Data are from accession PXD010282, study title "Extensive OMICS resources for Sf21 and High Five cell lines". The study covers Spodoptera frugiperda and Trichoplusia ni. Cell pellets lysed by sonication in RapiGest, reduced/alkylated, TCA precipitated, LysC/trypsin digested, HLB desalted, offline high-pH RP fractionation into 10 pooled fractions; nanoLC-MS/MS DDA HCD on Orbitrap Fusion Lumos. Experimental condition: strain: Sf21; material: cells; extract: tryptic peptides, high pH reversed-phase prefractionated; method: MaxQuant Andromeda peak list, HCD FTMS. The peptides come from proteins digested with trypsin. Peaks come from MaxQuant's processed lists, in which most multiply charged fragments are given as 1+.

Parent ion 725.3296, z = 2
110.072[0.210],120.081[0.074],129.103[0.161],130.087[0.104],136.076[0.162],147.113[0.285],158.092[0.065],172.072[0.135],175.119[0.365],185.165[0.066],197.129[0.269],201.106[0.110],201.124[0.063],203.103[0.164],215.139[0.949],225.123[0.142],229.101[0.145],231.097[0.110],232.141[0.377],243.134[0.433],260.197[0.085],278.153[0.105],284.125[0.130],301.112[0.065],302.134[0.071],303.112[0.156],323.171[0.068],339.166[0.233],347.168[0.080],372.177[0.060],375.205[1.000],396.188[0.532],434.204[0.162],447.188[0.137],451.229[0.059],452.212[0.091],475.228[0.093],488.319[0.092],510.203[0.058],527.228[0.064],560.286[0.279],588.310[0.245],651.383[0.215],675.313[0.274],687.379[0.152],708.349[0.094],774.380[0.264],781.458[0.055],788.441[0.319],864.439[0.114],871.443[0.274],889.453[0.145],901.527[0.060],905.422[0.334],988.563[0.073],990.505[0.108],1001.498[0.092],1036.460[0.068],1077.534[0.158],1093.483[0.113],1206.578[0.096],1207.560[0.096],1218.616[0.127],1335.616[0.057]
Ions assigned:
  147.11 y1
  278.15 y2
  375.21 y3
  560.29 y5
  675.31 y6
  774.38 y7
  905.42 y8
  1036.46 y9
  1093.48 y10
  243.13 b2
  129.10 y1-H2O
  130.09 y1-NH3
  225.12 b2-H2O
  339.17 b3-H2O
  396.19 b4-H2O
  527.23 b5-H2O
  215.14 a2
  172.07 int. NG
  201.11 int. PM-CO
  229.10 int. PM
  301.11 int. DGQ
  303.11 int. NGM
Proposed peptide: ELNGMMVDGQPMK [99%]
Mods: none
Formula: C59H100N16O20S3
Matched intensity: 52%
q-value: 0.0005
Stretches of unproven order: E1-L2, G9-Q10